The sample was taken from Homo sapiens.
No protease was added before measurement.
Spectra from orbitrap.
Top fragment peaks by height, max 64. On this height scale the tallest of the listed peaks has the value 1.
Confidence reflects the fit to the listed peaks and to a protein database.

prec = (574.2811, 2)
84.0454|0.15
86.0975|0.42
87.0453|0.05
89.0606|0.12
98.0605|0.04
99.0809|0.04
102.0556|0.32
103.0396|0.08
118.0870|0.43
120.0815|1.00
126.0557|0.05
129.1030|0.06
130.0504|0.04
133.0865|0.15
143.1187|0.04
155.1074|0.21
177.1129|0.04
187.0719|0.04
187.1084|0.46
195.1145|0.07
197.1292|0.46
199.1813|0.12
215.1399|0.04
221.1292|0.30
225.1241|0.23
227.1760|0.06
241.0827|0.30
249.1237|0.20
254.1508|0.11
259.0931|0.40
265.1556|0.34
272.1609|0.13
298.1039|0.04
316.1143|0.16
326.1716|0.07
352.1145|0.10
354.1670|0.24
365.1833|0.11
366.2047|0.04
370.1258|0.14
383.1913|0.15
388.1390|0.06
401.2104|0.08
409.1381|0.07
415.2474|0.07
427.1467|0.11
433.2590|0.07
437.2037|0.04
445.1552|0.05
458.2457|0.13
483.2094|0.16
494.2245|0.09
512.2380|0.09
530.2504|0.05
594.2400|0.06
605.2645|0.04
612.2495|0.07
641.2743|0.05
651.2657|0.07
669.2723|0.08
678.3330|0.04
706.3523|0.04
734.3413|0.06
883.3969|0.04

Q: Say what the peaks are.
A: 84.0454 (a1+) | 86.0975 (immonium L/I) | 102.0556 (immonium E) | 118.0870 (y1+) | 120.0815 (immonium F) | 187.0719 (internal EG) | 197.1292 (a2+) | 215.1399 (internal IT) | 221.1292 (internal TF-CO) | 225.1241 (b2+) | 241.0827 (internal EE-H2O) | 249.1237 (internal TF) | 254.1508 (internal GIT-H2O) | 259.0931 (internal EE) | 265.1556 (y2+) | 272.1609 (internal GIT) | 298.1039 (internal EEG-H2O) | 316.1143 (internal EEG) | 326.1716 (a3+) | 354.1670 (b3+) | 366.2047 (y3+) | 370.1258 (internal EEE-H2O) | 388.1390 (internal EEE) | 445.1552 (internal EEEG) | 483.2094 (b4+) | 594.2400 (b5-H2O+) | 612.2495 (b5+) | 651.2657 (b6-H2O+) | 669.2723 (b6+) | 883.3969 (b8+)

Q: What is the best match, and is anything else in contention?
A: [Gln->pyro-Glu]-QLEEEGITFV
Confidence: very high, 99%